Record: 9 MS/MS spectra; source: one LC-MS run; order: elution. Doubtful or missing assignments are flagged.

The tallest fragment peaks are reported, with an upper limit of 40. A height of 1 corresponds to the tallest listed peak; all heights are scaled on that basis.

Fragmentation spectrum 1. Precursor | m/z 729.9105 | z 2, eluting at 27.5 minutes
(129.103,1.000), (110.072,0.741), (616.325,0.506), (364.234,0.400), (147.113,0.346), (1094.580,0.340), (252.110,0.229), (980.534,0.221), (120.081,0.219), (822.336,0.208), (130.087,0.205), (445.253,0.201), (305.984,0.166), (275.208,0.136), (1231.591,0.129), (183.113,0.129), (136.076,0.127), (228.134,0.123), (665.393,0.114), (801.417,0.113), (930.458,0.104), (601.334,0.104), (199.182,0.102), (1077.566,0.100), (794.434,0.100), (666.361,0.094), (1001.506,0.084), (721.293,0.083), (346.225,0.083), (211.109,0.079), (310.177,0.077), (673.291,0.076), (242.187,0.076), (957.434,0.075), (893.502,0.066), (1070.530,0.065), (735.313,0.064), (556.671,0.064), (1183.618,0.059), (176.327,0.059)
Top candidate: LIHNSVEYNLKK as its M+1 isotope (confidence 99%)
Elemental formula: C66H108N18O19
Protein match: mannose-6-phosphate isomerase (pmi, Q182H9)
Taxon: Clostridioides difficile
Peak identities:
147.113 y1
275.208 y2
665.393 y5
794.434 y6
893.502 y7
980.534 y8
1094.580 y9
616.325 y10++
364.234 b3
1070.530 b9
1183.618 b10
129.103 y1-H2O
130.087 y1-NH3
1077.566 y9-NH3
346.225 b3-H2O
199.182 a2
228.134 internal-NL
242.187 internal-LK
252.110 internal-HN
110.072 imm(H)
136.076 imm(Y)

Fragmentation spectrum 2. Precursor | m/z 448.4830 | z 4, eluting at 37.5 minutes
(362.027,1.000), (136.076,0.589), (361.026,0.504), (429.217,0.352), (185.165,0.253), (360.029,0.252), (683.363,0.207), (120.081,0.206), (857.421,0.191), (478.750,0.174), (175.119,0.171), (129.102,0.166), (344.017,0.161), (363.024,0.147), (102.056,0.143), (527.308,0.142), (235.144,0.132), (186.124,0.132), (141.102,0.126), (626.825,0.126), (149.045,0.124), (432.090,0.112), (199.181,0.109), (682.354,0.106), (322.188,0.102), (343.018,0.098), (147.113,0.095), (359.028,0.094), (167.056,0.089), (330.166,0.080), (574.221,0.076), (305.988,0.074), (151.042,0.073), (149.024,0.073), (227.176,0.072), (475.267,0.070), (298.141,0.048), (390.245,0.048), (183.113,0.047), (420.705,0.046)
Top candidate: ILDTVEYVSNEHSKR as its M+1 isotope (confidence 90%)
Elemental formula: C77H124N22O27
Protein match: GTPase Der (der, Q182W6)
Taxon: Clostridioides difficile
Peak identities:
175.119 y1
390.245 y3
527.308 y4
857.421 y7
429.217 y7++
478.750 y8++
227.176 b2
420.705 y7-NH3++
199.181 a2
330.166 internal-LDT
102.056 imm(E)
136.076 imm(Y)

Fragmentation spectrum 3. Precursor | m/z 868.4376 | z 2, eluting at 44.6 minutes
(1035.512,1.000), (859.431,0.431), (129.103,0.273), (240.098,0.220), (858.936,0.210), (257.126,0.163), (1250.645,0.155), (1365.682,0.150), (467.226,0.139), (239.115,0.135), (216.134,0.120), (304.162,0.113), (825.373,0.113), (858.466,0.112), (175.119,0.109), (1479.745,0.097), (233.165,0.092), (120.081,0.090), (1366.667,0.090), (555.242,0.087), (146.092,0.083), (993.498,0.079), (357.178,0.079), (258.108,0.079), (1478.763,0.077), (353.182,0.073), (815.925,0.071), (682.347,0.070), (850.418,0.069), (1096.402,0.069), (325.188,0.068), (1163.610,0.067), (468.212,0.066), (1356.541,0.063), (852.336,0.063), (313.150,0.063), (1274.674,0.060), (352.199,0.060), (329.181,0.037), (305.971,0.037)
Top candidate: QQIDSKPLSFASEER as its M+1 isotope (confidence 99%)
Elemental formula: C74H119N21O27
Protein match: Oligonucleotide binding regulator (CD630_18930, Q187K6)
Taxon: Clostridioides difficile
Peak identities:
175.119 y1
304.162 y2
825.373 y7
1035.512 y9
1163.610 y10
1250.645 y11
1365.682 y12
1478.763 y13
257.126 b2
239.115 b2-H2O
240.098 b2-NH3
352.199 b3-H2O
353.182 b3-NH3
467.226 b4-H2O
468.212 b4-NH3
555.242 b5-NH3
682.347 b6-H2O
858.936 precursor-H2O++
859.431 precursor-NH3++
216.134 internal-SK
357.178 internal-QID
120.081 imm(F)

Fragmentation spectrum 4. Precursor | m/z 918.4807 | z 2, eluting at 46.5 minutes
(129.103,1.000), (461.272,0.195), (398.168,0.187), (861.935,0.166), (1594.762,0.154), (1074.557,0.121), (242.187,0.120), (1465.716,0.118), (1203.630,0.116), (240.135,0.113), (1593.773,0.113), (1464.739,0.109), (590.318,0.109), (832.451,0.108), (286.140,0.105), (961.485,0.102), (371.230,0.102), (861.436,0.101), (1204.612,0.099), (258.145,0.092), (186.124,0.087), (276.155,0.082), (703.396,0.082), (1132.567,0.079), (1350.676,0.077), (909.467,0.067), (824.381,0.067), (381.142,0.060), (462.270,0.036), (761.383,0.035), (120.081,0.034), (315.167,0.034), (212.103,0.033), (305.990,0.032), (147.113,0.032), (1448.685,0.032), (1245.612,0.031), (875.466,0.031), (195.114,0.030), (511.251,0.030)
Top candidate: IKENFELEEIEGKEK as its M+1 isotope (confidence 99%)
Elemental formula: C81H131N19O29
Protein match: SpoOJ/ParA/ParB/repB family protein (CD630_09960, Q18AJ7)
Taxon: Clostridioides difficile
Peak identities:
147.113 y1
276.155 y2
461.272 y4
590.318 y5
703.396 y6
832.451 y7
961.485 y8
1074.557 y9
1203.630 y10
1350.676 y11
1464.739 y12
1593.773 y13
861.436 y14++
242.187 b2
371.230 b3
761.383 b6
1132.567 b9
1245.612 b10
129.103 y1-H2O
258.145 y2-H2O
909.467 precursor-NH3++
186.124 internal-GK
315.167 internal-EGK
120.081 imm(F)
861.935 y14++ 13C

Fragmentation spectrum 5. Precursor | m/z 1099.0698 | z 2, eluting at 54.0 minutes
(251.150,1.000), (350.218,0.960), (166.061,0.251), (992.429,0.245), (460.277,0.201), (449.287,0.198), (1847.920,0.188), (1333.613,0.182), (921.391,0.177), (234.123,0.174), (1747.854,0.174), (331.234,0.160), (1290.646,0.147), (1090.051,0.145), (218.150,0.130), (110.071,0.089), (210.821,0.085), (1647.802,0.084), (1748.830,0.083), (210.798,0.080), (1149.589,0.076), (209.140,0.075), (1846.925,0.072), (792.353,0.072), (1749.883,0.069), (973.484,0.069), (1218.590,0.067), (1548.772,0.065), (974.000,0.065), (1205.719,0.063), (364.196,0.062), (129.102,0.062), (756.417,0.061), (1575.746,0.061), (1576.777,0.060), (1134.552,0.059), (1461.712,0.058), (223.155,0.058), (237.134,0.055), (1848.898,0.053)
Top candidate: IHVVTANKDLLAEC(+57.02)GDELAK as its M+1 isotope (confidence 98%)
Elemental formula: C94H158N26O32S
Protein match: Homoserine dehydrogenase (hom2, Q186D4)
Taxon: Clostridioides difficile
Peak identities:
218.150 y2
331.234 y3
460.277 y4
792.353 y7
921.391 y8
992.429 y9
1218.590 y11
1333.613 y12
1461.712 y13
1575.746 y14
1747.854 y16
1846.925 y17
973.484 y18++
251.150 b2
350.218 b3
449.287 b4
129.102 y1-H2O
1847.920 b17-H2O
1848.898 b17-NH3
223.155 a2
1090.051 precursor-NH3++
209.140 internal-HV-CO
237.134 internal-HV
110.071 imm(H)

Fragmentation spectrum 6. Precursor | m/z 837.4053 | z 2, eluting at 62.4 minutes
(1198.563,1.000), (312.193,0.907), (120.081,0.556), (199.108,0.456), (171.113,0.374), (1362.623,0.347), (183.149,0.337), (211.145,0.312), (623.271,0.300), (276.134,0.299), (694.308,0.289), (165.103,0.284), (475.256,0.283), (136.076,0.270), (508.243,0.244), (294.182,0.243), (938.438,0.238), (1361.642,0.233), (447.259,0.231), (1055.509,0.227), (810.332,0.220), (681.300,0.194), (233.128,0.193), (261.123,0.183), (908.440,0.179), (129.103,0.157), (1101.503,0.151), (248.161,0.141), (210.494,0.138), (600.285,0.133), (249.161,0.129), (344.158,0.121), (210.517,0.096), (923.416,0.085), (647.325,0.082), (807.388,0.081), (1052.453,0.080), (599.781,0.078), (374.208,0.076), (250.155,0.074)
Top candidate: TPIYPYYQEELEK as its M+1 isotope (confidence 90%)
Elemental formula: C79H113N15O25
Protein match: Stage V sporulation protein D (Sporulation-specific penicillin-binding protein) (spoVD, Q182Z0)
Taxon: Clostridioides difficile
Peak identities:
647.325 y5
938.438 y7
1101.503 y8
1198.563 y9
599.781 y9++
1361.642 y10
199.108 b2
312.193 b3
475.256 b4
129.103 y1-H2O
294.182 b3-H2O
171.113 a2
447.259 a4
183.149 internal-PI-CO
211.145 internal-PI
233.128 internal-YP-CO
261.123 internal-YP
374.208 internal-PIY
810.332 internal-PYYQEE
136.076 imm(Y)
600.285 y9++ 13C

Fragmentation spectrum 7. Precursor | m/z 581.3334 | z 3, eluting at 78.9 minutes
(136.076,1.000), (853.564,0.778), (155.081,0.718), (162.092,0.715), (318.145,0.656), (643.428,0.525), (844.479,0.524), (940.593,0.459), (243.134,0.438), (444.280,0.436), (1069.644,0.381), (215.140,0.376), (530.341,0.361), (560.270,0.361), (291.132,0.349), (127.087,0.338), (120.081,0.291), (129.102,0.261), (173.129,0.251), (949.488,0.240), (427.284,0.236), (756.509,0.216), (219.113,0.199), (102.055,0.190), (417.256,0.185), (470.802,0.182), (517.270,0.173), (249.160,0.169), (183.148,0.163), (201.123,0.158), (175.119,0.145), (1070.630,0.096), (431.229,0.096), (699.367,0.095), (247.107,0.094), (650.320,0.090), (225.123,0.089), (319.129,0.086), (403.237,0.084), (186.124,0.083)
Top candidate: (+26.02)-AGYIEIESPIILNRK (confidence 90%)
Precursor mass error: +0.5 ppm
Protein match: Threonine--tRNA ligase (thrS, Q189B8)
Taxon: Clostridioides difficile
Peak identities:
417.256 y3
530.341 y4
643.428 y5
756.509 y6
853.564 y7
427.284 y7++
940.593 y8
470.802 y8++
1069.644 y9
155.081 b2
318.145 b3
431.229 b4
560.270 b5
129.102 y1-H2O
127.087 a2
403.237 a4
215.140 internal-IE-CO
225.123 internal-IE-H2O
243.134 internal-IE
102.055 imm(E)
136.076 imm(Y)

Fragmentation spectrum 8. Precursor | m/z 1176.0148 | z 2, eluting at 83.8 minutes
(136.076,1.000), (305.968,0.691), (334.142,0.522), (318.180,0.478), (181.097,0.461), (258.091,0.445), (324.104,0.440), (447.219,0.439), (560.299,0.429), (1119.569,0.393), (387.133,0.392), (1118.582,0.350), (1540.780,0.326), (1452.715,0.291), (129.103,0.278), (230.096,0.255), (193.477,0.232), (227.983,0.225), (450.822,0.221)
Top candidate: YC(+57.02)TPC(+57.02)ESFWTESQLLEGNK as its M+2 isotope (confidence 85%); other (confidence 15%)
Elemental formula: C102H149N25O35S2
Protein match: Methionine--tRNA ligase (metG, Q181D9)
Taxon: Clostridioides difficile
Peak identities:
318.180 y3
447.219 y4
560.299 y5
1118.582 y10
324.104 b2
129.103 y1-H2O
136.076 imm(Y)

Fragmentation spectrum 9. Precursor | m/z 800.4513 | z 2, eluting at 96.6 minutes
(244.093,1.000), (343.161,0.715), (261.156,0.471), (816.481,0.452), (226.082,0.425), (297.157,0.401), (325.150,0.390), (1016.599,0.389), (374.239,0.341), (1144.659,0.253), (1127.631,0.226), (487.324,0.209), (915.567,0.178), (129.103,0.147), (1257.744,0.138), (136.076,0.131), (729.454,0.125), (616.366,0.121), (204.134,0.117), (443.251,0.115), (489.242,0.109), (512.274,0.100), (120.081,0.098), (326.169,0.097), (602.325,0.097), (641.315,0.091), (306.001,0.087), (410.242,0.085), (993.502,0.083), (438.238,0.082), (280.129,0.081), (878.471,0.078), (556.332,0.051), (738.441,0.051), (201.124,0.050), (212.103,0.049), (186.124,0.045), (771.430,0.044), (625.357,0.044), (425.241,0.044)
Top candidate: no confident match

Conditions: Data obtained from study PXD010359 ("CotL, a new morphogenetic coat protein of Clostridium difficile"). Sample species: Clostridioides difficile 630. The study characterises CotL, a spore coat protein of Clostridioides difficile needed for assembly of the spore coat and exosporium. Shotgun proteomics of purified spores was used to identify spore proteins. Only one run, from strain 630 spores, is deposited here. The sample: strain: 630; material: spores; extract: total spore proteins, urea 8 M. Peptides were produced with trypsin as the protease. MS/MS on Q Exactive HF, fragmentation by HCD.